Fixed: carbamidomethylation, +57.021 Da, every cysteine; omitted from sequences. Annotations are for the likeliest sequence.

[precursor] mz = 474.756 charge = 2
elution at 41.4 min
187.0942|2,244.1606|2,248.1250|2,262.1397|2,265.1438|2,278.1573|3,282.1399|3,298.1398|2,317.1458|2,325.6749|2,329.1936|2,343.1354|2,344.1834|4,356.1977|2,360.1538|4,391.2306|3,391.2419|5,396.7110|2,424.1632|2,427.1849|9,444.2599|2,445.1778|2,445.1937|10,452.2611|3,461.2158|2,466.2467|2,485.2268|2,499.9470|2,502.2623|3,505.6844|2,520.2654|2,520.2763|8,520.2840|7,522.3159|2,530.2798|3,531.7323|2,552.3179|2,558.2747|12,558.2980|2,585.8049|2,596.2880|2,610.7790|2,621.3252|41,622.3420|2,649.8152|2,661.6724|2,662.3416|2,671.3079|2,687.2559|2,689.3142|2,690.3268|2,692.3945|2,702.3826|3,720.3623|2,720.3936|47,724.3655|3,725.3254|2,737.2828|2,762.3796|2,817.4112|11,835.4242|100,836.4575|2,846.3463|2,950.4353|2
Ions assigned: 278.1573 y2, 391.2419 y3, 520.2763 y4, 621.3252 y5, 720.3936 y6, 835.4242 y7, 558.2747 b5, 502.2623 y4-H2O, 702.3826 y6-H2O, 817.4112 y7-H2O, 530.2798 a5, 466.2467 precursor-NH3++, 344.1834 internal-TEL, 445.1937 internal-DVTE
Putative peptide: IDVTELMK
Estimated confidence: 99%
Molecular formula: C41H73N9O14S; Calculated mass: 947.4998 Da; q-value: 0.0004; Protein's organism: Chryseobacterium nematophagum; Neutral mass: 947.497 Da

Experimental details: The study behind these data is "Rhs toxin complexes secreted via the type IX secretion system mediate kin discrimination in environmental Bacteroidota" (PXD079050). The sample was prepared from Chryseobacterium nematophagum. The sample: material: culture supernatant (secreted proteins); time: overnight culture; extract: TCA precipitation. Protein digestion was performed with trypsin. Measured on timsTOF HT.